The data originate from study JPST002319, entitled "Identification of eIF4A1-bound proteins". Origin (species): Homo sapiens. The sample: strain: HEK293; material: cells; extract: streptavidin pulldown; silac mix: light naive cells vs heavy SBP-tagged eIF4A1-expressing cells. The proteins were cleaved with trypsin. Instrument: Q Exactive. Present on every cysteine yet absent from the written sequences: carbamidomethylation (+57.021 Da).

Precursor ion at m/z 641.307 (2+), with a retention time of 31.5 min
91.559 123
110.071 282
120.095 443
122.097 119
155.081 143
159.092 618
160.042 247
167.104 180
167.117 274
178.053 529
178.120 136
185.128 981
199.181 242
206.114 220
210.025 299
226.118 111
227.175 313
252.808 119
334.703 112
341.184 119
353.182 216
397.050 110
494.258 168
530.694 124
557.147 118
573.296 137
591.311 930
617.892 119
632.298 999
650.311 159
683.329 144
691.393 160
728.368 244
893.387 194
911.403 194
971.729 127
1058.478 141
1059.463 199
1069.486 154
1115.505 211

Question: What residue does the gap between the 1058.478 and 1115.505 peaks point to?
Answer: That is a gap of 57.027, so it matches glycine (G) (residue mass 57.021).

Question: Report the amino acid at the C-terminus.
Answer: Arginine, symbol R.

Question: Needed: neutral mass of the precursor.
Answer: Using (m/z − 1.00728) × 2, the mass is 1280.599 Da.

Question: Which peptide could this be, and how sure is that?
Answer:
- R[Label:13C(6)15N(4)]GPAEESSSWR[Label:13C(6)15N(4)]: 99%

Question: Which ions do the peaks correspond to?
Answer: y1+ = 185.128, y5+ = 632.298, y9+ = 1058.478, y10+ = 1115.505, b6+ = 650.311, b9+ = 911.403, y1-H2O+ = 167.117, b9-H2O+ = 893.387, internal-GPA = 226.118, imm W = 159.092

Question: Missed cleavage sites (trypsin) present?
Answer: Zero.

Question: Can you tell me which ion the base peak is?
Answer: m/z 632.298 is y5+: the last 5 residues (SSSWR), charge 1+.

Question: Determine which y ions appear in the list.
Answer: y1, y5, y9 and y10.